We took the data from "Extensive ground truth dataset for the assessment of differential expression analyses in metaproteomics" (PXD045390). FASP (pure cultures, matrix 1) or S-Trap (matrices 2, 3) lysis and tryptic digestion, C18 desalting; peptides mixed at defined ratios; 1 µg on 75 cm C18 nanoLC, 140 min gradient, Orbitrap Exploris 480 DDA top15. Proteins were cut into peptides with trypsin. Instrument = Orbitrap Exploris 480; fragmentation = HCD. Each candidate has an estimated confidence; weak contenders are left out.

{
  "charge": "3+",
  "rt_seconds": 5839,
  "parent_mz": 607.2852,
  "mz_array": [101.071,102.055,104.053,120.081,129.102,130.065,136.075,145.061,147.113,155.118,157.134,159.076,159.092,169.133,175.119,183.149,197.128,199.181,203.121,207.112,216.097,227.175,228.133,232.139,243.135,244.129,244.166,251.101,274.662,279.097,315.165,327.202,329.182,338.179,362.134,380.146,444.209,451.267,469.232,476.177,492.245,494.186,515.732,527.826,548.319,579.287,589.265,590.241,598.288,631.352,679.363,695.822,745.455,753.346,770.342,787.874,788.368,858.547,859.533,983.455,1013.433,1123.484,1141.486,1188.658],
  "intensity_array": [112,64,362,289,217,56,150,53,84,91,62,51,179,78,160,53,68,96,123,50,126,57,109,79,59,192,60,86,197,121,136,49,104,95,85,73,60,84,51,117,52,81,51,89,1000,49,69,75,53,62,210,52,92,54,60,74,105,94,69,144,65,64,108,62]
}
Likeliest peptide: SGVAINGFEGGQMPIYR with an aluminium ion in place of three protons (+23.958 Da); the site is not settled (fairly high, 90%)
Precursor neutral mass: 1818.834 Da
Fragment assignments: y1 (175.119), y2 (338.179), y3 (451.267), y4 (548.319), y4++ (274.662), y5 (679.363), y13++ (753.346), b2 (145.061), b3 (244.129), b4 (315.165), b11 (1013.433), b12 (1141.486), b12-H2O (1123.484), int IN (228.133), imm. Q (101.071), imm. M (104.053), imm. F (120.081), imm. Y (136.075)